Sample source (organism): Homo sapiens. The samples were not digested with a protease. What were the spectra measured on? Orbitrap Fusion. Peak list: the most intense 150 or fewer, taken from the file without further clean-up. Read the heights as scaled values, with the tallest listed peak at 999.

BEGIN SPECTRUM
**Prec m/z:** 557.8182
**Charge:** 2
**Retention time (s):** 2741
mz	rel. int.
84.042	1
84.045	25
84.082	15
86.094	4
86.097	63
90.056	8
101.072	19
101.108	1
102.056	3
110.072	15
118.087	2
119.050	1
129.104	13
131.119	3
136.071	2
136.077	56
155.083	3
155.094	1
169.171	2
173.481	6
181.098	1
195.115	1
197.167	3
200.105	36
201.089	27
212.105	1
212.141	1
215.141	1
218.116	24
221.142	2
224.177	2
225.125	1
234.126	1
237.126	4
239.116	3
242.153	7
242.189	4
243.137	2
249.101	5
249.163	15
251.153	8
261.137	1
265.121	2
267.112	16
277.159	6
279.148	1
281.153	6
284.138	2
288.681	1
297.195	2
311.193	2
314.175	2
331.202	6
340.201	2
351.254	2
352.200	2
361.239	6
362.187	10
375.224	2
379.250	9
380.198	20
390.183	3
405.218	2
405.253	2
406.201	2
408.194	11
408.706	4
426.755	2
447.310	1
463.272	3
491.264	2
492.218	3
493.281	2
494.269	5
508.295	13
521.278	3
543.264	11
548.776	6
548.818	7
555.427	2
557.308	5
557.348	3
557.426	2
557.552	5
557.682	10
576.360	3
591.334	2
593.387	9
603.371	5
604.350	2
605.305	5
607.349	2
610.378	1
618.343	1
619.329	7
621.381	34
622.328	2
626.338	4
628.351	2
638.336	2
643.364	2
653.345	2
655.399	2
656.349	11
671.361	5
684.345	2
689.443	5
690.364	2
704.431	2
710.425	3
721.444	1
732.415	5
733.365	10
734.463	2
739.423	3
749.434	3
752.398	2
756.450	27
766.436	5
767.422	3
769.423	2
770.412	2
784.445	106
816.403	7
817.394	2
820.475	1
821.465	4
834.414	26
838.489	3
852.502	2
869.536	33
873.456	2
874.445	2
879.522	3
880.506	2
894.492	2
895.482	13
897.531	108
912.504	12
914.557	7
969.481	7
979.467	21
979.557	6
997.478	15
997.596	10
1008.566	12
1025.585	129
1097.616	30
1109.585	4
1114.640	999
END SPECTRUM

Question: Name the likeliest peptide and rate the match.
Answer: KLHEIYIQA (very strong, 99%)

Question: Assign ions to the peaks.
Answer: 84.05: imm E-H2O, 84.08: imm K-NH3, 86.10: imm L/I, 90.06: y(1), 101.07: imm Q, 101.11: a(1), 102.06: imm E, 110.07: imm H, 136.08: imm Y, 200.11: y(2)-H2O, 201.09: y(2)-NH3, 218.12: y(2), 224.18: b(2)-H2O, 242.19: b(2), 311.19: b(5)^2, 314.18: y(3)-NH3, 331.20: y(3), 351.25: a(3), 361.24: b(3)-H2O, 362.19: internal-LHE-H2O, 379.25: b(3), 380.20: internal-LHE, 405.22: internal-YIQ, 406.20: internal-EIY, 491.26: b(4)-NH3, 493.28: internal-LHEI, 494.27: y(4), 508.30: b(4), 543.26: internal-HEIY, 548.82: precursor-H2O^2, 593.39: a(5), 603.37: b(5)-H2O, 604.35: b(5)-NH3, 607.35: y(5), 621.38: b(5), 756.45: a(6), 766.44: b(6)-H2O, 767.42: b(6)-NH3, 784.45: b(6), 869.54: a(7), 873.46: y(7), 879.52: b(7)-H2O, 880.51: b(7)-NH3, 897.53: b(7), 997.60: a(8), 1008.57: b(8)-NH3, 1025.59: b(8), 1114.64: precursor
Apparently also in the isolation window: KM(+15.99)SELQTYV/2 at m/z 557.78, with 118.09: y(1), 281.15: y(2), 492.22: b(4), 605.31: b(5), 733.37: b(6), 752.40: y(6), 834.41: b(7), 997.48: b(8)